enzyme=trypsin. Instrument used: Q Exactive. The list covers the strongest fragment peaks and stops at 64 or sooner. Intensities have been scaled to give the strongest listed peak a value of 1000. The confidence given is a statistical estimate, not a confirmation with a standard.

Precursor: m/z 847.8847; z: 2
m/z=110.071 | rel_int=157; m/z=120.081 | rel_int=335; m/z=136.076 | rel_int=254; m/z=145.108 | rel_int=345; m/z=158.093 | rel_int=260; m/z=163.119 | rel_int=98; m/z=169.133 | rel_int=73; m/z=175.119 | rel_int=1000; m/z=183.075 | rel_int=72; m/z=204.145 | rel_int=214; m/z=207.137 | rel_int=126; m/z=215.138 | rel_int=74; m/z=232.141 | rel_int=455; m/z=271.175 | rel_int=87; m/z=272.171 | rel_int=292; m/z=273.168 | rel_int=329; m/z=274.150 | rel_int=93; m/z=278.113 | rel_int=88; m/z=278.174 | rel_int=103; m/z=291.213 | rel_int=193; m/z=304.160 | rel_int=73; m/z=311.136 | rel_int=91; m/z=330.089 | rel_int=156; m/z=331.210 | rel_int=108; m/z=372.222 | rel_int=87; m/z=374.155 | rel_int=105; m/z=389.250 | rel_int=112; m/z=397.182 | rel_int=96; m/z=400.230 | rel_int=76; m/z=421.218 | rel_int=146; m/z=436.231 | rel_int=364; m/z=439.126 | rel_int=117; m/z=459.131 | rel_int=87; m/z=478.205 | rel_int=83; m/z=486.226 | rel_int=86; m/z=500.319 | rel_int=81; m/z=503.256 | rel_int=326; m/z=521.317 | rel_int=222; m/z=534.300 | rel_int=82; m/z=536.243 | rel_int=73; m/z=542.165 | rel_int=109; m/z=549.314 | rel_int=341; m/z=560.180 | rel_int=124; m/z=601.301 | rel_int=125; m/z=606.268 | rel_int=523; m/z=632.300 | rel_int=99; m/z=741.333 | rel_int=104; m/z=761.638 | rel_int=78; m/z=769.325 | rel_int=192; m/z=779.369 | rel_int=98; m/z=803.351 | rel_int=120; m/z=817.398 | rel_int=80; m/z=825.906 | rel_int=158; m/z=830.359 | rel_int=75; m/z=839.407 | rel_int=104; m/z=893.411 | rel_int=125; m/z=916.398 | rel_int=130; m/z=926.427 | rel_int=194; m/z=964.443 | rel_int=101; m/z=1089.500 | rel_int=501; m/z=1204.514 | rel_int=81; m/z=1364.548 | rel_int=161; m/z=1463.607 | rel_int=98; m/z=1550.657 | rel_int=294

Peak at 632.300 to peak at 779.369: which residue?
The observed gap, 147.069, agrees with the residue mass of phenylalanine (F), 147.068.

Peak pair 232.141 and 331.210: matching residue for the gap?
Observed difference: 99.069. Matching residue: valine (V). Residue mass: 99.068.

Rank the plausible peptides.
(itraq4)-SVC(cam)DYFFEAQER
Confidence: 0.99
Competing matches: -

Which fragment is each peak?
m/z 120.081: Imm-F
m/z 136.076: Imm-Y
m/z 145.108: cleaved tag
m/z 158.093: y1-NH3
m/z 175.119: y1
m/z 204.145: a1
m/z 232.141: b1
m/z 304.160: y2
m/z 311.136: int. YF
m/z 331.210: b2
m/z 439.126: int. C(cam)DY
m/z 486.226: y4-NH3
m/z 503.256: y4
m/z 536.243: y8-H2O^2
m/z 606.268: b4
m/z 632.300: y5
m/z 741.333: a5
m/z 769.325: b5
m/z 779.369: y6
m/z 916.398: b6
m/z 926.427: y7
m/z 1089.500: y8
m/z 1204.514: y9
m/z 1364.548: y10
m/z 1463.607: y11

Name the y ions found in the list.
y1, y2, y4, y5, y6, y7, y8, y9, y10 and y11.

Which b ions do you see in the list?
b1, b2, b4, b5 and b6.

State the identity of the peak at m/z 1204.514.
m/z 1204.514 is y9: the last 9 residues (DYFFEAQER), charge 1+.

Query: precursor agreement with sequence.
Against the calculated m/z of 847.8837, the error is +1.2 ppm.